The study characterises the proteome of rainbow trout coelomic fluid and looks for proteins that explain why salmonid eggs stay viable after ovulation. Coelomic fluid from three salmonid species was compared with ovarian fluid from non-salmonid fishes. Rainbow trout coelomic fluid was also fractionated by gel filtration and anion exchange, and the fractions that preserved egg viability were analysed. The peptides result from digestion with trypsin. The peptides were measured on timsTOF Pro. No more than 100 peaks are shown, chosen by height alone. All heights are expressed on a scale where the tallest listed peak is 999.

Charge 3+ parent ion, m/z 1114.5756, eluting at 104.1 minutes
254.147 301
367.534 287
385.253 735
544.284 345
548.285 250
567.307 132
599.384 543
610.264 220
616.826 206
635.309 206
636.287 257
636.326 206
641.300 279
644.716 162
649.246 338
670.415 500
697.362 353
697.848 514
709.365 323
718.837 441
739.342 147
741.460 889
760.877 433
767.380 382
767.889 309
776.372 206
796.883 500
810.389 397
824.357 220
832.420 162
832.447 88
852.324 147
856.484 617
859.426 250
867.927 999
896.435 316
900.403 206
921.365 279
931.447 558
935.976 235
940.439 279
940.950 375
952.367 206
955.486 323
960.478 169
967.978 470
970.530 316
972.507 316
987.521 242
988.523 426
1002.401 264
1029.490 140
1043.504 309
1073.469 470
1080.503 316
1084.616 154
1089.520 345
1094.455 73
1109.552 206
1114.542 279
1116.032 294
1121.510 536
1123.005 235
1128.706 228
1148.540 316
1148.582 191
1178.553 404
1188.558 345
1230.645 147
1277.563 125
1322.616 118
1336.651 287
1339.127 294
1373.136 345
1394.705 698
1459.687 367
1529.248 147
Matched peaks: y3 +LPR at 385.253, y5 +TI at 599.384, y6 +A at 670.415, y7 +A at 741.460, y8 +D at 856.484, y9 +N at 970.530, y11 +M[Oxidation]I at 1230.645, y12(2+) +Y at 697.362, b25(2+) at 1336.651, y14-18(2+) at 767.380
Peptide matches:
1. ALKFDIYQSPLMIGAAASAYM[Oxidation]INDAATILPR | probable
Mods: oxidation on M21 | Calculated mass: 3340.7200 Da | Explained intensity: 19% | Neutral mass: 3340.705 Da